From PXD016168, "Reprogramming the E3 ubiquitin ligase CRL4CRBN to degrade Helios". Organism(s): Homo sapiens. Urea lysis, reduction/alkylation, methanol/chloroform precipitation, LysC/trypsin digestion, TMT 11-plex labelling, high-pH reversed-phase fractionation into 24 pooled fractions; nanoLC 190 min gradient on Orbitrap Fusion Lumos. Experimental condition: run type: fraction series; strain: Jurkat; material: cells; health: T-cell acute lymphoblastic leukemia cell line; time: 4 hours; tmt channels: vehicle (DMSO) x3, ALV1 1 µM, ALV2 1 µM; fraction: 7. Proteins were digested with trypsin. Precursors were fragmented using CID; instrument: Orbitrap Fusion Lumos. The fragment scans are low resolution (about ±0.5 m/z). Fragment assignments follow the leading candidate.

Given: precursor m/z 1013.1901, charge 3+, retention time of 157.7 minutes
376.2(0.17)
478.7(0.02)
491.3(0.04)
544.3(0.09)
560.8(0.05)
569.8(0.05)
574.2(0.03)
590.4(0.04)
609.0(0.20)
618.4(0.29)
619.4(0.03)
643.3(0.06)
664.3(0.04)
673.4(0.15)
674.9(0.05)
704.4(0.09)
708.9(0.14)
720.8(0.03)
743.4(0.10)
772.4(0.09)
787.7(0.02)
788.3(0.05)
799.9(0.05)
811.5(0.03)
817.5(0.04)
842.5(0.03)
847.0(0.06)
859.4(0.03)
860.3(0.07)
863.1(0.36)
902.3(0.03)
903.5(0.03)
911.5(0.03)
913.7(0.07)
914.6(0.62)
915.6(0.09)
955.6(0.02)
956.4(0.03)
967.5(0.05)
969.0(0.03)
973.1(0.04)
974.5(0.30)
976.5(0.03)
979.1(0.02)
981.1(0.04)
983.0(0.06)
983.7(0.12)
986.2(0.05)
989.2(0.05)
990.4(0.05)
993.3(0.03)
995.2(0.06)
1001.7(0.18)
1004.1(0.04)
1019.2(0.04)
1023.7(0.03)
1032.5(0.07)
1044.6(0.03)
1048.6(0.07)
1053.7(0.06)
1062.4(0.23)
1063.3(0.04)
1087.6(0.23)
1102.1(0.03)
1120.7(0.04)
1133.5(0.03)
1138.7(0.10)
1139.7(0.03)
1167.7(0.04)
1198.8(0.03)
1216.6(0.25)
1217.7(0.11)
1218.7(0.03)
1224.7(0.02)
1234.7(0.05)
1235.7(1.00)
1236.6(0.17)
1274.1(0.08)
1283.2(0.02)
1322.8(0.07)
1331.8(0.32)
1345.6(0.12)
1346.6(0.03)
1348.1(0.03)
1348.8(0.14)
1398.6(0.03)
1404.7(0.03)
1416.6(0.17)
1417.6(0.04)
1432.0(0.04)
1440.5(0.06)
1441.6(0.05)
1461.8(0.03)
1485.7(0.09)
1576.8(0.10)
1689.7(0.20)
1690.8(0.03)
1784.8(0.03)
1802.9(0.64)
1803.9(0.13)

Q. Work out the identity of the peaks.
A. 376.2 is y1 | 491.3 is y2 | 544.3 is b8 2+ | 569.8 is y8 2+ | 590.4 is y3 | 609.0 is b9 2+ | 618.4 is y9 2+ | 643.3 is b4 | 673.4 is b10 2+ | 674.9 is y10 2+ | 704.4 is y4 | 708.9 is b11 2+ | 772.4 is b5 | 811.5 is y12 2+ | 817.5 is y5 | 847.0 is y13 2+ | 859.4 is b6 | 911.5 is y14 2+ | 914.6 is y6 | 915.6 is y6 iso1 | 956.4 is b7-H2O | 974.5 is b7 | 1001.7 is y7 | 1019.2 is b16 2+ | 1032.5 is y16 2+ | 1062.4 is b17 2+ | 1087.6 is b8 | 1133.5 is y18 2+ | 1138.7 is y8 | 1139.7 is y8 iso1 | 1167.7 is b19 2+ | 1216.6 is b9 | 1224.7 is b20 2+ | 1235.7 is y9 | 1236.6 is y9 iso1 | 1331.8 is b22 2+ | 1345.6 is b10 | 1346.6 is b10 iso1 | 1348.1 is y22 2+ | 1348.8 is y10 | 1398.6 is b11-H2O | 1416.6 is b11 | 1417.6 is b11 iso1 | 1461.8 is y11 | 1576.8 is b12 | 1689.7 is b13 | 1690.8 is b13 iso1 | 1784.8 is b14-H2O | 1802.9 is b14 | 1803.9 is b14 iso1

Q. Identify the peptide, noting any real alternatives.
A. (tmt)-IGNEESDLEEAC(cam)ILPHSPINVDK(tmt) (prob. 0.99)

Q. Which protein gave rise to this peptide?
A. Putative HERC2-like protein 3 (HERC2P3, Q9BVR0), residues 299 to 321; it is shared, with other genes numbering 1.